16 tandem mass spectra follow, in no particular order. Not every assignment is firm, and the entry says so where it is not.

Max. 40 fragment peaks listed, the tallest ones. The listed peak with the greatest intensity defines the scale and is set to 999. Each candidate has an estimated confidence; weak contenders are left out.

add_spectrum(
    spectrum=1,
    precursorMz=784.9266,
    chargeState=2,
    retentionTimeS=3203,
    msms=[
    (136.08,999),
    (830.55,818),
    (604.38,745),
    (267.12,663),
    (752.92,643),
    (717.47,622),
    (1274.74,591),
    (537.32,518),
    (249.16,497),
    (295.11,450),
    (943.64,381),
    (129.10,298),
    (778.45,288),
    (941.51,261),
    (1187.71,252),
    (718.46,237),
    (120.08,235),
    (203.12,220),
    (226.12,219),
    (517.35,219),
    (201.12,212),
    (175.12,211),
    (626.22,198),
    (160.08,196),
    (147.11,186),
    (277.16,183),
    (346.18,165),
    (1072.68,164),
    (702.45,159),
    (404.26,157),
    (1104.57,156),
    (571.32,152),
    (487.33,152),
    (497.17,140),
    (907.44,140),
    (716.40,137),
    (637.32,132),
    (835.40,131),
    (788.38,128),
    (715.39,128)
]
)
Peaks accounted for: y1+ +K = 147.11 | y3+ +TR = 404.26 | y4+ +L = 517.35 | y5+ +S = 604.38 | y6+ +L = 717.47 | y7+ +L = 830.55 | y8+ +I = 943.64 | y9+ +E = 1072.68 | y10+ +D = 1187.71 | y11+ +S = 1274.74 | b2+ +M(+15.99)F = 295.11 | b4+ +SD = 497.17 | b5+ +E = 626.22 | y1-H2O+ = 129.10 | b7-CH4SO+ = 788.38 | a2+ = 267.12 | precursor-CH4SO++ = 752.92 | int LS = 201.12 | imm. F = 120.08
Proposed peptides: {"M(+15.99)FSDEILLSLTRK": "99%"}
Theoretical neutral mass: 1567.8280 Da; Protein's organism: Homo sapiens; Neutral mass: 1567.839 Da; Residues whose order the peaks leave open: M1-F2, T11-R12

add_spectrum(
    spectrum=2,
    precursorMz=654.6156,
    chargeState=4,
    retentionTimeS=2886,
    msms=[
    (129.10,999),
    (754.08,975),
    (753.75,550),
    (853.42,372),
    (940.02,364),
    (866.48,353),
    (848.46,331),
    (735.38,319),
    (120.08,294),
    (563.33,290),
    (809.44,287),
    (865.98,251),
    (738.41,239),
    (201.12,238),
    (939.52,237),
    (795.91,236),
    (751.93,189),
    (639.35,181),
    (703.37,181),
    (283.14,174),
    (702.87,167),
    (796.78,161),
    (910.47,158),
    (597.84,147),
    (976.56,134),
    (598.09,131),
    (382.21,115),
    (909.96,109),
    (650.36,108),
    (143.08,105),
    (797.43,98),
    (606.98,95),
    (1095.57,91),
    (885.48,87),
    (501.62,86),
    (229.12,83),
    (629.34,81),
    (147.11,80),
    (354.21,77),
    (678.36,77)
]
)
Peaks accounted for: y5+ = 563.33 | y6+ +D = 678.36 | y7+ +G = 735.38 | y8+ +L = 848.46 | y9+ +K = 976.56 | y14++ = 751.93 | y14+++ = 501.62 | y15++ +D = 809.44 | y16++ +L = 865.98 | y17++ +F = 939.52 | y21+++ = 753.75 | b2+ +DL = 229.12 | b6+ = 639.35 | b7+ +V = 738.41 | b8+ +F = 885.48 | a2+ = 201.12 | precursor-NH3++++ = 650.36 | int PAN = 283.14 | int PANV = 382.21 | imm. F = 120.08 | y21+++ M+1 = 754.08 | y16++ M+1 = 866.48 | y17++ M+1 = 940.02
Proposed peptides: {"DLKPANVFLDGKQNVKLGDFGLAR": "99%"}
Theoretical neutral mass: 2614.4231 Da; Protein's organism: Homo sapiens; Neutral mass: 2614.433 Da; Residues whose order the peaks leave open: D1-L2, P4-N6, G11-V15, F20-R24

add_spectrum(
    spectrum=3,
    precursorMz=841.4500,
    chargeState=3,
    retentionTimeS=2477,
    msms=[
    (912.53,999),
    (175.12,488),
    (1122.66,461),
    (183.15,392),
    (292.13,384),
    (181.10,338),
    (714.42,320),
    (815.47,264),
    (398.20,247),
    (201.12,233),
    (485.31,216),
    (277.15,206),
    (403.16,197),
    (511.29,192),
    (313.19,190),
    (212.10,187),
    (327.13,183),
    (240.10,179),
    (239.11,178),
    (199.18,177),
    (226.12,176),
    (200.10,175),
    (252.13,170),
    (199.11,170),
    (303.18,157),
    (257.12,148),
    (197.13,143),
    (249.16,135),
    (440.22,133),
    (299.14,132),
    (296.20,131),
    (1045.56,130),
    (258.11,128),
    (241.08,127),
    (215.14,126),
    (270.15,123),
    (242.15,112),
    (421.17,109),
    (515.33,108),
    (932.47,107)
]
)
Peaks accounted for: y1+ +R = 175.12 | y2+ +Q = 303.18 | y4+ +LV = 515.33 | y6+ +AQ = 714.42 | y7+ +T = 815.47 | y8+ +P = 912.53 | y10+ +PI = 1122.66 | b3+ +LAQ = 313.19 | int PTA-H2O = 252.13 | int PTA = 270.15 | int PTAQ = 398.20 | int YQE-H2O = 403.16 | int YQE = 421.17 | int YYL = 440.22 | int PTAQL = 511.29
Proposed peptides: {"LAQQYYLVYQEPIPTAQLVQR selected as M+1": "75%", "LAQQYYLVYQ(+0.98)EPIPTAQLVQR": "5%", "LAQQ(+0.98)YYLVYQEPIPTAQLVQR": "5%"}
Protein's organism: Homo sapiens; Neutral mass: 2521.328 Da (M+1 peak)

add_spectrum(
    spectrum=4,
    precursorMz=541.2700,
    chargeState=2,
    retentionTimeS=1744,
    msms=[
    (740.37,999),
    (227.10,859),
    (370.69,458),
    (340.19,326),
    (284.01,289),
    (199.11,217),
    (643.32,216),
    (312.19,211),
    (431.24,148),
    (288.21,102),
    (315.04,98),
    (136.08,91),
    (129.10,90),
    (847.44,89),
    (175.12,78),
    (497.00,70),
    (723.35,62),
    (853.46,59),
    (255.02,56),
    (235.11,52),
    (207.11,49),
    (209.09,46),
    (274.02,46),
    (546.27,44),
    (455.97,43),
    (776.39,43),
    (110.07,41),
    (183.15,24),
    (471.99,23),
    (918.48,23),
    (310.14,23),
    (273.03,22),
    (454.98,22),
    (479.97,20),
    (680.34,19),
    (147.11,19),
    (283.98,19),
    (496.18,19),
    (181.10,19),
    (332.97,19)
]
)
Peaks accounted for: y1+ +R = 175.12 | y3+ +QQ = 431.24 | y4+ +D = 546.27 | y5+ +P = 643.32 | y6+ +P = 740.37 | y6++ = 370.69 | y7+ +I = 853.46 | y6-NH3+ = 723.35 | int PPD = 310.14
Proposed peptides: {"(+42.01)-EGIPPDQQR": "99%"}
Theoretical neutral mass: 1080.5200 Da; Neutral mass: 1080.525 Da; Residues whose order the peaks leave open: E1-G2

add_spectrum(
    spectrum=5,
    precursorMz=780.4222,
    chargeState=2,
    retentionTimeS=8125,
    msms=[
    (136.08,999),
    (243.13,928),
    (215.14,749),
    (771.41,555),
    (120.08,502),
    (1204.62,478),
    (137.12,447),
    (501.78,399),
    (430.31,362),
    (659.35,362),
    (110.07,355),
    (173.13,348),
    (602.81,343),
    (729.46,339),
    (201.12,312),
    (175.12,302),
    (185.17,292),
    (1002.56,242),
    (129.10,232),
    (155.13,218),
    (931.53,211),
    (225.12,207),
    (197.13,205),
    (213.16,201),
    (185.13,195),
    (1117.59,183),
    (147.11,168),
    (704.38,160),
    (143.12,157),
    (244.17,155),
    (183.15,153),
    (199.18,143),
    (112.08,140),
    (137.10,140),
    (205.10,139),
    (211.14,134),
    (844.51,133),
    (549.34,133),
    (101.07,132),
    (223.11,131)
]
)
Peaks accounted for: y1+ +R = 175.12 | y6+ = 729.46 | y8+ +SD = 931.53 | y9+ +A = 1002.56 | y9++ = 501.78 | y10+ +N(+0.98) = 1117.59 | y11+ +S = 1204.62 | y11++ = 602.81 | y12++ +I = 659.35 | b2+ +EL = 243.13 | b2-H2O+ = 225.12 | a2+ = 215.14 | precursor-H2O++ = 771.41 | int IS-CO = 173.13 | int AL = 185.13 | int IS = 201.12
Proposed peptides: {"ELISN(+0.98)ASDALEKLR": "99%"}
Theoretical neutral mass: 1558.8203 Da; Protein's organism: Homo sapiens; Neutral mass: 1558.830 Da; Residues whose order the peaks leave open: E1-L2, S7-D8, A9-L13

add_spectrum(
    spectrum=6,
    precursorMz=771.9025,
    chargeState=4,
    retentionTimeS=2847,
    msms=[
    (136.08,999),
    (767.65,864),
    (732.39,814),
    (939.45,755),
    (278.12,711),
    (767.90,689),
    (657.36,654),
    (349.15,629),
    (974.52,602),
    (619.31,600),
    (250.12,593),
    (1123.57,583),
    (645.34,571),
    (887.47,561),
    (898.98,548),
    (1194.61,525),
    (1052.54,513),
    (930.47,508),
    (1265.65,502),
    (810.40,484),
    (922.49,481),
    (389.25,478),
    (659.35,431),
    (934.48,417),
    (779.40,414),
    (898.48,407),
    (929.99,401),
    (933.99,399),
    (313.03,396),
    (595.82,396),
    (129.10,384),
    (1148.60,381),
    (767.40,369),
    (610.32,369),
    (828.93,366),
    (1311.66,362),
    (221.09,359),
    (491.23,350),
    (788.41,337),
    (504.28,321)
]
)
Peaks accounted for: y3+ +TIR = 389.25 | y4+ +D = 504.28 | y5+ +D = 619.31 | y6+ +I = 732.39 | y8+ +NK = 974.52 | y10+ +SS = 1148.60 | y11+ +Y = 1311.66 | y16++ = 898.48 | y17++ +A = 933.99 | y24+++ = 922.49 | b2+ +YG = 221.09 | b11++ = 645.34 | b14++ +ANT = 788.41 | b16++ +VV = 887.47 | b14-H2O++ = 779.40 | b15-H2O++ = 828.93 | precursor-H2O++++ = 767.40 | precursor-NH3++++ = 767.65 | imm. Y = 136.08 | precursor-NH3++++ M+1 = 767.90 | y16++ M+1 = 898.98
Proposed peptides: {"YGVDLIRYTHAANTVVYSSNKIDDTIR": "90%"}
Theoretical neutral mass: 3083.5676 Da; Protein's organism: Homo sapiens; Neutral mass: 3083.581 Da; Residues whose order the peaks leave open: Y1-G2, D4-H10, A12-T14, N20-K21, T25-R27

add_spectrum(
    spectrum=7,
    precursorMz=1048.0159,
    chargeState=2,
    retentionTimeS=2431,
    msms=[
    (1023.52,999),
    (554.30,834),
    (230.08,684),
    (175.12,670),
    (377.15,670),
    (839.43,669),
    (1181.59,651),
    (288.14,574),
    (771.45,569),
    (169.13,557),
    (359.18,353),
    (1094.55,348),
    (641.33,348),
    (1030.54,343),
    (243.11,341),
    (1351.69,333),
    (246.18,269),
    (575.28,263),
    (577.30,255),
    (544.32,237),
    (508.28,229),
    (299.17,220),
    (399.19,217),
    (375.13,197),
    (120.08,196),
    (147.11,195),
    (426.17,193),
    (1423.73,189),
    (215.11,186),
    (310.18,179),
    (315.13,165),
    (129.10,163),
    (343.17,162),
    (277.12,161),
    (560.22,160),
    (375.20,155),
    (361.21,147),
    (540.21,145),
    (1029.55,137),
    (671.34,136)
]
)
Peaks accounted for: y1+ +K = 147.11 | y2+ +Y = 310.18 | y4+ +PF = 554.30 | y5+ +S = 641.33 | y7+ +PT = 839.43 | y9+ +PS = 1023.52 | y10+ +A = 1094.55 | y11+ +S = 1181.59 | y13+ +GI = 1351.69 | b2+ +(+43.01)-IM = 288.14 | b3+ +A = 359.18 | a1+ = 129.10 | int AEN = 315.13 | imm. F = 120.08
Proposed peptides: {"(+43.01)-IMAENAAGISAPSPTSPFYK": "99%"}
Theoretical neutral mass: 2094.0092 Da; Protein's organism: Homo sapiens; Neutral mass: 2094.017 Da; Residues whose order the peaks leave open: I1-M2, E4-A7, G8-I9, P12-S13, P14-T15, P17-F18

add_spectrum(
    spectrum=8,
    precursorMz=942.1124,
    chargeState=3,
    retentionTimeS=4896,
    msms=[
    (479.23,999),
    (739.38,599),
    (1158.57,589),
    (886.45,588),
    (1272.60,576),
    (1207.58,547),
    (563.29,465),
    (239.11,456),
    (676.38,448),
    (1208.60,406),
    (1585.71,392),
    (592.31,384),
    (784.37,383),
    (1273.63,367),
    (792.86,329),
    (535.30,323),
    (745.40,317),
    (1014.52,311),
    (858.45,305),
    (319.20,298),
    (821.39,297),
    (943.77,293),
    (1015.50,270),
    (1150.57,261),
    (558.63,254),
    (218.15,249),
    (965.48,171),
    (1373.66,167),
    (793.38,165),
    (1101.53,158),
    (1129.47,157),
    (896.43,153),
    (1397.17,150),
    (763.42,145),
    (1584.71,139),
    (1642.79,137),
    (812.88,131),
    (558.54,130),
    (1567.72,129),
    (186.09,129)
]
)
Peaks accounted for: y2+ +AK = 218.15 | y3+ +T = 319.20 | y4+ +C(+57.02) = 479.23 | y5+ +I = 592.31 | y6+ +F = 739.38 | y7+ +F = 886.45 | y8+ +Q = 1014.52 | y9+ +S = 1101.53 | y10+ +G = 1158.57 | y11+ +N = 1272.60 | y12+ +T = 1373.66 | y15++ +GPN = 821.39 | y14-NH3+ = 1567.72 | y14-NH3++ = 784.37 | y15-NH3++ = 812.88 | int AN = 186.09
Proposed peptides: {"(+43.01)-HTGSGILSMANAGPNTNGSQFFIC(+57.02)TAK": "90%"}
Theoretical neutral mass: 2823.3068 Da; Neutral mass: 2823.315 Da; Residues whose order the peaks leave open: H1-A12, G13-N15, A26-K27

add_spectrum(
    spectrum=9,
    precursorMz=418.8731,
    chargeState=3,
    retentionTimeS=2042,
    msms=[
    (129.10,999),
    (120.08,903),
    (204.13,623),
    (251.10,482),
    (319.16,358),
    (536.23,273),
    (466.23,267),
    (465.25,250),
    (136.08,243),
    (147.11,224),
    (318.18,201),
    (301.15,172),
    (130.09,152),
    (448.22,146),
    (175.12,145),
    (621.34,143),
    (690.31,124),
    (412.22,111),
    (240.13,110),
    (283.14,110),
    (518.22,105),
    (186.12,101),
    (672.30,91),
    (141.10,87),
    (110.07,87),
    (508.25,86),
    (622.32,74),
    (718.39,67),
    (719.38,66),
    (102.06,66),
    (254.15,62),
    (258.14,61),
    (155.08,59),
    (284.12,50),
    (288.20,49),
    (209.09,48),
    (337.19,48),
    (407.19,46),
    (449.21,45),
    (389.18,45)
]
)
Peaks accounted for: y1+ +K = 147.11 | y2+ +G = 204.13 | y3+ +N(+0.98) = 319.16 | y4+ +F = 466.23 | y6+ +GV = 622.32 | y7+ +P = 719.38 | b3+ +DYK = 407.19 | b4+ +E = 536.23 | b6+ +PG = 690.31 | y1-H2O+ = 129.10 | y1-NH3+ = 130.09 | y2-H2O+ = 186.12 | y3-H2O+ = 301.15 | y4-H2O+ = 448.22 | y4-NH3+ = 449.21 | b3-H2O+ = 389.18 | b4-H2O+ = 518.22 | b6-H2O+ = 672.30 | a2+ = 251.10 | int PG = 155.08 | int KE-H2O = 240.13 | int PGV = 254.15 | int KE = 258.14 | int EPG = 284.12 | int KEPG = 412.22 | imm. E = 102.06 | imm. F = 120.08 | imm. Y = 136.08
Proposed peptides: {"DYKEPGVFN(+0.98)GK": "90%", "DYKEPGVFNGK selected as M+1": "10%"}
Either deamidation, or the instrument picked a heavier isotope.
Theoretical neutral mass: 1253.5928 Da; Protein's organism: Homo sapiens; Neutral mass: 1253.597 Da; Residues whose order the peaks leave open: D1-K3

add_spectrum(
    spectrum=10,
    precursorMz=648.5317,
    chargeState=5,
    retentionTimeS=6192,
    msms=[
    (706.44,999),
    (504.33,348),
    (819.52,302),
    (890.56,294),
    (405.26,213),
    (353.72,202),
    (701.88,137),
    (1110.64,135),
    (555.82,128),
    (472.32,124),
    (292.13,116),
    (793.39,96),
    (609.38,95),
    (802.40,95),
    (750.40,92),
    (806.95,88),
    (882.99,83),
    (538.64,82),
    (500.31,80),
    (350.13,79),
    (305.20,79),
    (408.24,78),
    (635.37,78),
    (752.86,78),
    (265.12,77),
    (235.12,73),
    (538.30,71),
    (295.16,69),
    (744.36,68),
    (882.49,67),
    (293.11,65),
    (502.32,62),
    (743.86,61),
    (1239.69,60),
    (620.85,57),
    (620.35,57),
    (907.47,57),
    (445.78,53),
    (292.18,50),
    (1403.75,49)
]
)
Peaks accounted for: y4+ = 472.32 | y5+ +H = 609.38 | y5++ = 305.20 | y6+ +P = 706.44 | y6++ = 353.72 | y7+ +L = 819.52 | y8+ +A = 890.56 | y8++ = 445.78 | y10+ +GY = 1110.64 | y10++ = 555.82 | y11+ +E = 1239.69 | y11++ = 620.35 | y12++ +Y = 701.88 | y14++ +PI = 806.95 | y14+++ = 538.30 | int PH = 235.12 | int GYA = 292.13 | int YEG = 350.13 | y14+++ M+1 = 538.64 | y11++ M+1 = 620.85
Proposed peptides: {"(+43.01)-TTGIVMDSGDGVTHIVPIYEGYALPHAILR": "90%"}
Theoretical neutral mass: 3237.6492 Da; Protein's organism: Homo sapiens; Neutral mass: 3237.622 Da; Residues whose order the peaks leave open: T1-V16, P17-I18, G21-Y22, A27-R30

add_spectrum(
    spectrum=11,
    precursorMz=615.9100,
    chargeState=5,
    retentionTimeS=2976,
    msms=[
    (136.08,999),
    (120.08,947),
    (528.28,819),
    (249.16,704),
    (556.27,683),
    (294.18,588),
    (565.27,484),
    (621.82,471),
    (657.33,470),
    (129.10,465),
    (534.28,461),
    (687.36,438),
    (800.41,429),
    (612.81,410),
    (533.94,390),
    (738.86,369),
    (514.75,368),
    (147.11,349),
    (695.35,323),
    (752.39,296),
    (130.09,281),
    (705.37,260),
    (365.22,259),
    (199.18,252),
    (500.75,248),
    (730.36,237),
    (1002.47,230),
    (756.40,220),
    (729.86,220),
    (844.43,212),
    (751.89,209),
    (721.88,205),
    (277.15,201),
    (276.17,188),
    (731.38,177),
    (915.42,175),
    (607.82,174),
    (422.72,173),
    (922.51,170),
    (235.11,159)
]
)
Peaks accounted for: y1+ +K = 147.11 | y2+ +F = 294.18 | y3+ +A = 365.22 | y4+ +Y = 528.28 | y5+ +E = 657.33 | y6+ +V = 756.40 | y11++ = 687.36 | y12++ +E = 751.89 | y13++ +P = 800.41 | y13+++ = 533.94 | b9+ = 915.42 | b10++ +I = 514.75 | b11++ +T = 565.27 | b12++ +I = 621.82 | b13++ +F = 695.35 | b14++ +S = 738.86 | y1-H2O+ = 129.10 | y1-NH3+ = 130.09 | y2-H2O+ = 276.17 | y2-NH3+ = 277.15 | b11-H2O++ = 556.27 | b12-H2O++ = 612.81 | b14-H2O++ = 729.86 | int FS = 235.11 | imm. F = 120.08 | imm. Y = 136.08 | y13+++ M+1 = 534.28 | b14-H2O++ M+1 = 730.36 | y12++ M+1 = 752.39
Proposed peptides: {"GSSAGFDRHITIFSPEGRLYQVEYAFK": "90%"}
Theoretical neutral mass: 3074.5250 Da; Protein's organism: Homo sapiens; Neutral mass: 3074.514 Da; Residues whose order the peaks leave open: G1-H9, G17-Q21

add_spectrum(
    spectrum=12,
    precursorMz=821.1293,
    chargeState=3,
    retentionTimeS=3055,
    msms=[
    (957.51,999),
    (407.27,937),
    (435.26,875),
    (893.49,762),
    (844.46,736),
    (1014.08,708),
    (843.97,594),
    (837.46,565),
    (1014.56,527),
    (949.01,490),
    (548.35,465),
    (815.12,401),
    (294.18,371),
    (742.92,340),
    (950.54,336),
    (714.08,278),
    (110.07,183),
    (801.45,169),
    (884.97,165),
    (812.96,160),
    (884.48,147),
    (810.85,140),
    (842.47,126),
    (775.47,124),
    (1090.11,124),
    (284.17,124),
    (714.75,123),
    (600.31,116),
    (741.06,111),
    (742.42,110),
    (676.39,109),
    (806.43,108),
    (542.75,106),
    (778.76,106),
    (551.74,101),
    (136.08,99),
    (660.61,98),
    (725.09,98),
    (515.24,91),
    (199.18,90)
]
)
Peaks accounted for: y2+ +HK = 284.17 | y9+ = 837.46 | y10+ +L = 950.54 | y16++ = 843.97 | y17++ +V = 893.49 | y18++ +Q = 957.51 | y19++ +L = 1014.08 | b4+ = 435.26 | b5+ +L = 548.35 | b6+ +Q = 676.39 | b7+ +V = 775.47 | b14++ = 812.96 | y12-NH3++ = 600.31 | y17-H2O++ = 884.48 | y17-NH3++ = 884.97 | y18-NH3++ = 949.01 | a3+ = 294.18 | a4+ = 407.27 | precursor-H2O+++ = 815.12 | imm. H = 110.07
Proposed peptides: {"(-17.03)-QPLLLQVSVQREHLGPLASGAHK": "90%"}
Theoretical neutral mass: 2460.3601 Da; Neutral mass: 2460.366 Da; Residues whose order the peaks leave open: Q1-L4, S8-H13, G15-A21, H22-K23

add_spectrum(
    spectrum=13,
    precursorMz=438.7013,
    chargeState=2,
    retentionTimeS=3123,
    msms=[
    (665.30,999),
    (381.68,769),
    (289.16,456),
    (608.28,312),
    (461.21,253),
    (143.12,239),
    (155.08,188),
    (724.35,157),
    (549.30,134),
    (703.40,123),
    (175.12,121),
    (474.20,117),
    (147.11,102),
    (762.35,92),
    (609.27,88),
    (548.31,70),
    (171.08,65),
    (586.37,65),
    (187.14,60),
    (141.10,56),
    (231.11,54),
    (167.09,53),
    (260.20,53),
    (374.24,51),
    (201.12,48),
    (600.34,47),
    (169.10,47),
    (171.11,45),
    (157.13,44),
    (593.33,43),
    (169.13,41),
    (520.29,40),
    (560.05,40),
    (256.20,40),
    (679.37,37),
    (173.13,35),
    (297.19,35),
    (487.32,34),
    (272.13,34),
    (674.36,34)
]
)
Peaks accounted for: y1+ +R = 175.12 | y2+ +N = 289.16 | y4+ +GD = 461.21 | y5+ +F = 608.28 | y6+ +G = 665.30 | y7+ +P = 762.35 | y7++ = 381.68 | y2-NH3+ = 272.13 | int PG = 155.08 | int PGFGD = 474.20
Proposed peptides: {"(+43.01)-APGFGDNR": "99%"}
Theoretical neutral mass: 875.3886 Da; Protein's organism: Homo sapiens; Neutral mass: 875.388 Da; Residues whose order the peaks leave open: G5-D6

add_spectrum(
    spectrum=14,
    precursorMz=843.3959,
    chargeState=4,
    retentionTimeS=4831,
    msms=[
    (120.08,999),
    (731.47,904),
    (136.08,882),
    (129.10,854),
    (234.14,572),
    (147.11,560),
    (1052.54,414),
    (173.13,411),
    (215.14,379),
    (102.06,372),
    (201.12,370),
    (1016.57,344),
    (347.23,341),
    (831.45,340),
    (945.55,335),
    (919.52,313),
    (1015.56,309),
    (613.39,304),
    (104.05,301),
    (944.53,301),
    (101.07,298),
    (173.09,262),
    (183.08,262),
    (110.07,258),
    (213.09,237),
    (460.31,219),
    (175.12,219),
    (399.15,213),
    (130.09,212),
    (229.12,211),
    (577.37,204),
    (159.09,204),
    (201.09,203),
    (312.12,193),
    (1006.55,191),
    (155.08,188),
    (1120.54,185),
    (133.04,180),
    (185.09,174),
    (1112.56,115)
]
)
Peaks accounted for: y1+ +K = 147.11 | y2+ +S = 234.14 | y3+ +I = 347.23 | y4+ +L = 460.31 | y7+ +GTL = 731.47 | y9+ +GM = 919.52 | y10+ +S = 1006.55 | y1-H2O+ = 129.10 | y1-NH3+ = 130.09 | imm. Q = 101.07 | imm. E = 102.06 | imm. M = 104.05 | imm. H = 110.07 | imm. F = 120.08 | imm. C(cam) = 133.04
Proposed peptides: {"(+43.01)-ESESC(+57.02)DC(+57.02)LQGFQLTHSLGGGTGSGMGTLLISK": "60%"}
Neutral mass: 3369.554 Da

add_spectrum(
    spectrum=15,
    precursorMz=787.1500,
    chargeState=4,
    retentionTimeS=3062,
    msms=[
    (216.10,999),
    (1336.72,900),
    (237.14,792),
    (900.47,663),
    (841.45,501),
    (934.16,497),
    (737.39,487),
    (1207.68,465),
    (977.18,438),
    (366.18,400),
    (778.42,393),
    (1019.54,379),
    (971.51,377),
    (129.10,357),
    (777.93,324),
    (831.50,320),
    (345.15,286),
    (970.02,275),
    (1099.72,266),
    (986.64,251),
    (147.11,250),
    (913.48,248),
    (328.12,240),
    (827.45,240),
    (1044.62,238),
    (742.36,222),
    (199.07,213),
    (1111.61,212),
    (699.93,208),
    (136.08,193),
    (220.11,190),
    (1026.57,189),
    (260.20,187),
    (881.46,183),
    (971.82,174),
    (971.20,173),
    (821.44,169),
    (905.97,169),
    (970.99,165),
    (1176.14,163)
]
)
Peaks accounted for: y1+ +K = 147.11 | y7+ = 913.48 | y8+ +L = 1026.57 | y14++ = 841.45 | y15++ +E = 905.97 | y16++ +K = 970.02 | y17++ +V = 1019.54 | y19++ +AI = 1111.61 | y20++ +E = 1176.14 | y22+++ +YQ = 881.46 | y23+++ +G = 900.47 | y24+++ +T = 934.16 | y25+++ +E = 977.18 | b2+ +TN = 216.10 | b3+ +E = 345.15 | y1-H2O+ = 129.10 | b2-NH3+ = 199.07 | b3-NH3+ = 328.12 | imm. Y = 136.08
Proposed peptides: {"TNETGYQEAIVKEPEINTTLQMRFFGK selected as M+1": "90%"}
Theoretical neutral mass: 3143.5598 Da; Protein's organism: Homo sapiens; Neutral mass: 3144.571 Da (M+1 peak); Residues whose order the peaks leave open: T1-N2, Y6-Q7, A9-I10, P14-T19, Q21-G26

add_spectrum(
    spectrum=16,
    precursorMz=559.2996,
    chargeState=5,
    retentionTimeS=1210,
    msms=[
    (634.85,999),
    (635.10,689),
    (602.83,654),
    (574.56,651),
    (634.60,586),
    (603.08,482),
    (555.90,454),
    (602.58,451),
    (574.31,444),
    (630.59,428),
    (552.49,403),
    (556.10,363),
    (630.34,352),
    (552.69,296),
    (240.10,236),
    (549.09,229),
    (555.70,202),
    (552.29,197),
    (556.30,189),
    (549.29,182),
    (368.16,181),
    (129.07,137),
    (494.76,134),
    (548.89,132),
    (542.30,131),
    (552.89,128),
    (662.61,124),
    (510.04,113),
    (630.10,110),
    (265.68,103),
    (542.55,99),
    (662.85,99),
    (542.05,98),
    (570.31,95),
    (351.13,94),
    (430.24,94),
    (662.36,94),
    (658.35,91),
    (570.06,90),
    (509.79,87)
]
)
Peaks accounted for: y4++ = 265.68 | y7++ +AEE = 430.24 | y8++ +E = 494.76 | y9-H2O++ = 542.30 | b2-H2O+ = 240.10 | b3-H2O+ = 368.16 | precursor-H2O^5 = 555.70 | precursor-NH3^5 = 555.90 | precursor-NH3^5 M+1 = 556.10 | precursor-NH3^5 M+2 = 556.30
Proposed peptides: {"EQQIEEHRRKQQTLEAEEAKRR": "60%"}
Neutral mass: 2791.462 Da

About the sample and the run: Source species: Homo sapiens. The proteins underwent trypsin digestion. MS/MS fragmentation: HCD.